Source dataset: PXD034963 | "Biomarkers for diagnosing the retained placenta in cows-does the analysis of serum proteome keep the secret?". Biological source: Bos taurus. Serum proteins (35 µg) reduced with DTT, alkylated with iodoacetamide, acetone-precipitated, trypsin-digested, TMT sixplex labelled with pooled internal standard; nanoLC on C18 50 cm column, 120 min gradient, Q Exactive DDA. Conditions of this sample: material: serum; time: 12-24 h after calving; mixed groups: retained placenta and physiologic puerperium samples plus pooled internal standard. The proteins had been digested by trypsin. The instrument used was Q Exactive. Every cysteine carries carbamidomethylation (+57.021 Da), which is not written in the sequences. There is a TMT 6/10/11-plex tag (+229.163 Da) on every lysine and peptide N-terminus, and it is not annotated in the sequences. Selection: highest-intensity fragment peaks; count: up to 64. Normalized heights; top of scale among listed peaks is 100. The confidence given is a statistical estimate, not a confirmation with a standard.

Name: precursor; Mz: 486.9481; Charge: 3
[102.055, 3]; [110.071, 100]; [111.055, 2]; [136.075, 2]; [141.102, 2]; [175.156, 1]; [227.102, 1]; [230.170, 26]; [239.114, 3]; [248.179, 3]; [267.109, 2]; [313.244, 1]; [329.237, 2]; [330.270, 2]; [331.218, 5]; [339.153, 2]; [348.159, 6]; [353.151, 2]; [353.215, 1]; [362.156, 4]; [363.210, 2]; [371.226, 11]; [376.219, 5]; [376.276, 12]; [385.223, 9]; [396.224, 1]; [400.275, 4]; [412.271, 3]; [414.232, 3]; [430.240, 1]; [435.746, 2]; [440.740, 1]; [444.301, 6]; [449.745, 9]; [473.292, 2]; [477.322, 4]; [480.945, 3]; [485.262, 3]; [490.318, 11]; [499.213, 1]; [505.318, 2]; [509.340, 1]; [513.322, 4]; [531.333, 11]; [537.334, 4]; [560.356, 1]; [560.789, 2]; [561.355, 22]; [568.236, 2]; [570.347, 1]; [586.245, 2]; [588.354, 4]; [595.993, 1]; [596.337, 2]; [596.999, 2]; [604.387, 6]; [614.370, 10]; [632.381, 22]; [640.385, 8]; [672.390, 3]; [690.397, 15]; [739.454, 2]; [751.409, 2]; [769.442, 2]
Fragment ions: 376.276 -> y1 +K | 490.318 -> y2 +N | 561.355 -> y3 +A | 690.397 -> y4 +E | 414.232 -> y5^2 +H | 331.218 -> b1 +T | 444.301 -> b2 +I | 531.333 -> b3 +S | 632.381 -> b4 +T | 769.442 -> b5 +H | 385.223 -> b5^2 | 449.745 -> b6^2 +E | 485.262 -> b7^2 +A | 473.292 -> y2-NH3 | 672.390 -> y4-H2O | 513.322 -> b3-H2O | 614.370 -> b4-H2O | 376.219 -> b5-H2O^2 | 440.740 -> b6-H2O^2 | 604.387 -> a4 | 480.945 -> p-H2O^3 | 239.114 -> internal-TH | 267.109 -> internal-HE | 102.055 -> immonium E | 110.071 -> immonium H | 230.170 -> tag ion
Assignment: TISTHEANK - confident, 99%
PTMs: only the fixed ones
Formula: C57[13C]8H109N15[15N]2O20
Theoretical neutral mass: 1457.8244 Da
Error: -1.3 ppm
Explained intensity: 75%
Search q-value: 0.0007
From protein: Serotransferrin (TF, Q29443)
Protein positions: 29-37
Precursor neutral mass: 1457.822 Da
Peptide ends: one end was not made by the enzyme
Order taken from the database: none